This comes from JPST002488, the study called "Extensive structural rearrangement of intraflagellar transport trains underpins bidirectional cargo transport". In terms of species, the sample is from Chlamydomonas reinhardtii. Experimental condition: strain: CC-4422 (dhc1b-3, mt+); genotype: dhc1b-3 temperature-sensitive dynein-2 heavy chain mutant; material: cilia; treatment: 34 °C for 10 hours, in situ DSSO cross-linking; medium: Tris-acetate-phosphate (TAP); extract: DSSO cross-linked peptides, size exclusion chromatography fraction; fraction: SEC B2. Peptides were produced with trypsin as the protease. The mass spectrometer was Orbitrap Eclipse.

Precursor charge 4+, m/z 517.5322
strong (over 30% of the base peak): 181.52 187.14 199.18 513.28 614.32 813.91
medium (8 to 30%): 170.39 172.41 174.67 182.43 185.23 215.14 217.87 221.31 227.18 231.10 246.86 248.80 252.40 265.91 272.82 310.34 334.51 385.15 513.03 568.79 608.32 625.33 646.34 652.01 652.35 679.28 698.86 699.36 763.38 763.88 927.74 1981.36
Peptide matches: {"ILTLTEFLHC[+57.0215]LHTNQVK": 0.90}
PTMs: carbamidomethylation on C10; Formula: C93H151N25O26S; Matched intensity: 65%; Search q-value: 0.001; Species: Chlamydomonas reinhardtii; Order taken from the database: T3-L4, H9-K17
Peak labels:
y13^2 813.91
y15^3 614.32
precursor-NH3^4 513.28
int LT-CO 187.14
a2 199.18
y9^2 568.79
b2 227.18
y11^2 13C 699.36
precursor-H2O^4 513.03
y11^2 698.86
y16^3 13C 652.35
int LT 215.14
y10^2 625.33
y16^3 652.01
y12^2 763.38
int TE 231.10